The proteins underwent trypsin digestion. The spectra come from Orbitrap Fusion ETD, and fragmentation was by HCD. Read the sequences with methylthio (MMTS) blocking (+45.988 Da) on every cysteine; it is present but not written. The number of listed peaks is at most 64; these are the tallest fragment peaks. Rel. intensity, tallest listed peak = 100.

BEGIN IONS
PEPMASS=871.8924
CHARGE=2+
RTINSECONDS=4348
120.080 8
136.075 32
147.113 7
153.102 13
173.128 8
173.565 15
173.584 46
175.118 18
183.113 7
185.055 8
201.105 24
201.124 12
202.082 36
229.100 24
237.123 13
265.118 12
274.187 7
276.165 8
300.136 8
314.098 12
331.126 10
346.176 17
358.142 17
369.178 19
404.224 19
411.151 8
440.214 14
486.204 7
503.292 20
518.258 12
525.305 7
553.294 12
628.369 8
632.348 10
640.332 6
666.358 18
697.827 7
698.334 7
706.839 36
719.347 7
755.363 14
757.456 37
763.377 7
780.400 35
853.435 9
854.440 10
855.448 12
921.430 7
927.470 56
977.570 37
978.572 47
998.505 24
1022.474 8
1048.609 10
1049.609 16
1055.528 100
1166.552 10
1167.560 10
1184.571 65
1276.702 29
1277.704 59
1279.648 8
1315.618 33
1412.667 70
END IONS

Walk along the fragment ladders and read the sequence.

Converting the precursor at m/z 871.8924 (2+) to neutral mass gives 1741.770 Da.

The y ladder begins at 19.018 (water plus a proton) and is read from the C-terminus:
y1 175.118: +156.100 = R
y2 276.165: +101.047 = T
y3 404.224: +128.059 = Q
y4 503.292: +99.068 = V
y5 666.358: +163.066 = Y
y6 780.400: +114.042 = N
y7 927.470: +147.070 = F
y8 998.505: +71.035 = A
y9 1055.528: +57.023 = G
y10 1184.571: +129.043 = E
y11 1315.618: +131.047 = M
y12 1412.667: +97.049 = P
Subtract the last y ion from the whole peptide (MH+): 330.11 = an open gap

b series read N-terminus first; origin at a proton (1.007):
b2 202.082: +201.075 = a gap consistent with N + S
b3 331.126: +129.044 = E

That gives [gap 201.075]EPMEGAFNYVQTR; these steps do not settle the rest.

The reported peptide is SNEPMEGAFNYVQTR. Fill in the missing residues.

The gap of 201.075 is SN, calculated 201.075.
Total: 1741.773 Da calculated, 1741.770 Da from the precursor.

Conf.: confident, 99%
Annotation: 120.08 -> imm(F), 136.08 -> imm(Y), 175.12 -> y1, 185.06 -> b2-NH3, 201.11 -> int PM-CO, 202.08 -> b2, 229.10 -> int PM, 276.17 -> y2, 314.10 -> b3-NH3, 331.13 -> b3, 358.14 -> int EPM, 404.22 -> y3, 411.15 -> b4-NH3, 486.20 -> int PMEGA, 503.29 -> y4, 666.36 -> y5, 697.83 -> y12-H2O^2+, 698.33 -> y12-H2O^2+ 13C, 706.84 -> y12^2+, 763.38 -> y6-NH3, 780.40 -> y6, 927.47 -> y7, 998.51 -> y8, 1055.53 -> y9, 1166.55 -> y10-H2O, 1167.56 -> y10-NH3, 1184.57 -> y10, 1315.62 -> y11, 1412.67 -> y12